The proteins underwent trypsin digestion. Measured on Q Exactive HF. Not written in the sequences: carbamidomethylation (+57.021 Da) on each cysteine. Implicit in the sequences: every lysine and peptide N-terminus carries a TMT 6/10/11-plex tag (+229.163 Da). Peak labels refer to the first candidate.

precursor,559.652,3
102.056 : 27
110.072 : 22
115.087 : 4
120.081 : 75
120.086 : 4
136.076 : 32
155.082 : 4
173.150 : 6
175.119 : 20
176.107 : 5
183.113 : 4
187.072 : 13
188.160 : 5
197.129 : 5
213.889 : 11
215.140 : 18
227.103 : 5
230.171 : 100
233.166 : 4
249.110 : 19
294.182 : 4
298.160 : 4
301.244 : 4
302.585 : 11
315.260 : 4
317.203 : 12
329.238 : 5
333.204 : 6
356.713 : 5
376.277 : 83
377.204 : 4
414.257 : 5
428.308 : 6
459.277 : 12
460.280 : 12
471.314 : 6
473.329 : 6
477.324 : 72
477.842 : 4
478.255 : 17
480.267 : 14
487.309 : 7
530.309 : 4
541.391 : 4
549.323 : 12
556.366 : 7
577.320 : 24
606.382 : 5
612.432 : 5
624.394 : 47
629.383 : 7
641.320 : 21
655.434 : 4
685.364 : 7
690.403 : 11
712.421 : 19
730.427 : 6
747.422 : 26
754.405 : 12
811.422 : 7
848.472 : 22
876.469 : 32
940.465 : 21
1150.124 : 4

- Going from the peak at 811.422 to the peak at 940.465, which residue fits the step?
  They sit 129.043 apart, and that matches glutamate (E) (residue mass 129.043).

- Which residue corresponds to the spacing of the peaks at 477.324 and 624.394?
  The difference is 147.070, which corresponds to phenylalanine (F), residue mass 147.068.

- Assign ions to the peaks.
  y1 +K	376.277
y2 +T	477.324
y3 +F	624.394
b1 +M[Oxidation]	377.204
b2 +T	478.255
b3 +Y	641.320
b4 +I	754.405
b5 +G	811.422
b6 +E	940.465
y3-H2O	606.382
b2-CH4SO	414.257
b3-CH4SO	577.320
b4-CH4SO	690.403
b5-CH4SO	747.422
b6-CH4SO	876.469
immonium E	102.056
immonium F	120.081
immonium Y	136.076
whole tag	230.171

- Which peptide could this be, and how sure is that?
  M[Oxidation]TYIGEIFTK
ID confidence: very high, 99%

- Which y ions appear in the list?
  y1, y2 and y3.